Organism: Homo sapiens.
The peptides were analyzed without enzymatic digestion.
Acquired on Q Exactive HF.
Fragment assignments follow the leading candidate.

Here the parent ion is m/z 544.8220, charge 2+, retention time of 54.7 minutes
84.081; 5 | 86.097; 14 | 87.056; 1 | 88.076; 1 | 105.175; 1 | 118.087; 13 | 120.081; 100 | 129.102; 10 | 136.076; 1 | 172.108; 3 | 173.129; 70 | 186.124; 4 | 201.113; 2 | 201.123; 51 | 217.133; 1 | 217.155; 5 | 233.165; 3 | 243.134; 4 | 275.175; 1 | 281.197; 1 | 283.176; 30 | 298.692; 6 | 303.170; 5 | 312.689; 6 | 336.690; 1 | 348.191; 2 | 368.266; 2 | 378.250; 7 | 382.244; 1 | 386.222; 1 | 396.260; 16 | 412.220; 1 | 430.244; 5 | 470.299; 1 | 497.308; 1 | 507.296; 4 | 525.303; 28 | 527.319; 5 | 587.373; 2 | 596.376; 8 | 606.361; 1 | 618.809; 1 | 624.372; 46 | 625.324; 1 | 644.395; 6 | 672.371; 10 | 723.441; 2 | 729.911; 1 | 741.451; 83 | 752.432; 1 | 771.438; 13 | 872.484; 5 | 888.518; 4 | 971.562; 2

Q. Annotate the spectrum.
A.
| m/z | ion |
|---|---|
| 118.087 | y1 |
| 217.155 | y2 |
| 587.373 | y5 |
| 644.395 | y6 |
| 741.451 | y7 |
| 888.518 | y8 |
| 201.123 | b2 |
| 348.191 | b3 |
| 872.484 | b8 |
| 971.562 | b9 |
| 723.441 | y7-18 |
| 173.129 | a2 |
| 186.124 | internal-GK |
| 243.134 | internal-LE |
| 283.176 | internal-PGK |
| 396.260 | internal-PGKL |
| 430.244 | internal-FPGK |
| 470.299 | internal-KLEV |
| 525.303 | internal-PGKLE |
| 624.372 | internal-PGKLEV |
| 84.081 | immonium K-17 |
| 86.097 | immonium L/I |
| 120.081 | immonium F |

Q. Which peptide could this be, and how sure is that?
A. SLFPGKLEVV
Probability: 0.99
Next best: none in contention

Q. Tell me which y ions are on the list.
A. y1, y2, y5, y6, y7 and y8.